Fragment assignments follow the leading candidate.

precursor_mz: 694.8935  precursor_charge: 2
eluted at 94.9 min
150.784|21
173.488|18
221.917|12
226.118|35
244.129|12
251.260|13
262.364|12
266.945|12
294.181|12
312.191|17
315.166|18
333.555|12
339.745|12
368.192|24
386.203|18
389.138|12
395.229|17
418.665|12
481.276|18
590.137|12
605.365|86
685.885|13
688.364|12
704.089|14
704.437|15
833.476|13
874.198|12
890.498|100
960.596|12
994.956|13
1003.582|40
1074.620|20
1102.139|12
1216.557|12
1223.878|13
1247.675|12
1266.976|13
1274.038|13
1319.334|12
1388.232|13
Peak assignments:
- 294.18: y2
- 395.23: y3
- 605.37: y5
- 704.44: y6
- 833.48: y7
- 890.50: y8
- 1003.58: y9
- 1074.62: y10
- 244.13: b3
- 315.17: b4
- 386.20: b5
- 226.12: b3-18
- 368.19: b5-18
- 481.28: b6-18
- 685.89: prec-18(2+)
- 312.19: internal-PLT
Proposed peptide: ATAAALGEVPLTFK, probability 0.99
Mods: none | Molecular formula: C64H105N15O19 | Calculated monoisotopic mass: 1387.7711 Da | Bond coverage: 9 of 13 | Species: Chlamydomonas reinhardtii | Measured neutral mass: 1387.772 Da | Residues the ladder does not order: A1-A3, P10-L11, F13-K14

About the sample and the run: Biological source: Chlamydomonas reinhardtii. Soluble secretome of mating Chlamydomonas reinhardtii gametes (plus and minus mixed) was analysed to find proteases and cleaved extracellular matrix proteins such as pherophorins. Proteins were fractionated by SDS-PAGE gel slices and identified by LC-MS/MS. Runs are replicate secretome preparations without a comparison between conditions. Sample details: material: soluble secretome of mating gametes; extract: SDS-PAGE gel slice, tryptic digest. For digestion, trypsin was used. For these measurements the instrument was Orbitrap Fusion.